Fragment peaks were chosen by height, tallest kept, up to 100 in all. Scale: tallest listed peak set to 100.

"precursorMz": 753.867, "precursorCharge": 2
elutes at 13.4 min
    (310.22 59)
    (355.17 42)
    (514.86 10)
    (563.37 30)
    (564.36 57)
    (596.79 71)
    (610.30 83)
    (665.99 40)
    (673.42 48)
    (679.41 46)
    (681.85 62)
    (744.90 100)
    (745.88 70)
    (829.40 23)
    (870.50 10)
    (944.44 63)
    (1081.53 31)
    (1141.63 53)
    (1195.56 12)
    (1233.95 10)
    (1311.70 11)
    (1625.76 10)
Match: ALLQHDFEQDYK
Estimated confidence: 85%
Next best: something else 15%
Backbone bonds with an ion: 4 of 11 | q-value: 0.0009 | Protein match: Alpha-1,2-mannosyltransferase MNN5 (MNN5, P46982) | Protein positions: 428-439 | Cleavage: one end was not made by the enzyme | Order not fixed by the main ion series: A1-Q4, F7-D10, Y11-K12
Annotation: 310.22 = y2 +YK, 829.40 = y6, 944.44 = y7 +D, 1081.53 = y8 +H, 563.37 = b5, 744.90 = precursor-H2O++

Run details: Material from Saccharomyces cerevisiae was analysed. Label-free proteomics of vacuoles isolated from wild-type and vps35Δ (retromer-deficient) Saccharomyces cerevisiae BY4741 cells harvested at stationary phase. The aim is to identify retromer cargoes that accumulate on vacuoles when retromer fails and that promote vacuolar membrane curvature linked to lipid droplet degradation. Recorded for this sample: strain: BY4741; material: isolated vacuoles; genotype: wild type; time: stationary phase. For digestion, trypsin was used. Fragment m/z values are accurate only to about 0.5.